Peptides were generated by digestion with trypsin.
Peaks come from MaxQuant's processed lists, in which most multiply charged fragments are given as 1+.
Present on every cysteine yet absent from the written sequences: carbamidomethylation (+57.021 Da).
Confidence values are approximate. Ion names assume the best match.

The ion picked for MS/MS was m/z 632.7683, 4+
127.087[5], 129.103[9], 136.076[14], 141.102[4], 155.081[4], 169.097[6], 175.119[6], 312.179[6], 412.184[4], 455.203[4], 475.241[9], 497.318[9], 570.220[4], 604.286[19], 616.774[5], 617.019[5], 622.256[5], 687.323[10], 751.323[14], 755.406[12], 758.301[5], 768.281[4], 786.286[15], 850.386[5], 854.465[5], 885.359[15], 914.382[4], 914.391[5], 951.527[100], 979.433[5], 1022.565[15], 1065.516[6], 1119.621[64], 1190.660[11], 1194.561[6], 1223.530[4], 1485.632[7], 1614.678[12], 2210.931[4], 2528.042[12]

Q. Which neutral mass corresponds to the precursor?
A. The neutral mass is 2527.044 Da, from (m/z − 1.00728) × 4.

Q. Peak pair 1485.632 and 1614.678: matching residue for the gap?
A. Subtraction gives 129.046, which matches the residue mass of glutamate (E) (129.043).

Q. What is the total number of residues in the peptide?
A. 20 residues long.

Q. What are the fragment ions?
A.
| m/z | ion |
|---|---|
| 175.119 | y1 +R |
| 312.179 | y2 +H |
| 475.241 | y3 +Y |
| 604.286 | y4 +E |
| 751.323 | y5 +M(+15.99) |
| 914.382 | y6 +Y |
| 758.301 | y11++ |
| 2210.931 | y17 |
| 570.220 | b5 |
| 786.286 | b7 +SE |
| 885.359 | b8 +V |
| 622.256 | b11++ +KDD |
| 1485.632 | b13 +LE |
| 1614.678 | b14 +E |
| 687.323 | y5-CH4SO |
| 850.386 | y6-CH4SO |
| 979.433 | y7-CH4SO |
| 768.281 | b7-H2O |
| 2528.042 | precursor |
| 136.076 | immonium Y |

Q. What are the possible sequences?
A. STEHDSEVKDDLEEYM(+15.99)EYHR
Match confidence: near certain, 99%

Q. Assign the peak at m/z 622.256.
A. The ion b11++ accounts for m/z 622.256: the first 11 residues (STEHDSEVKDD), charge 2+.

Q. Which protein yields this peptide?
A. Nucleobindin-2 isoform X1 (LOC113493950, A0A7E5VHL9, Trichoplusia ni), residues 27 to 46.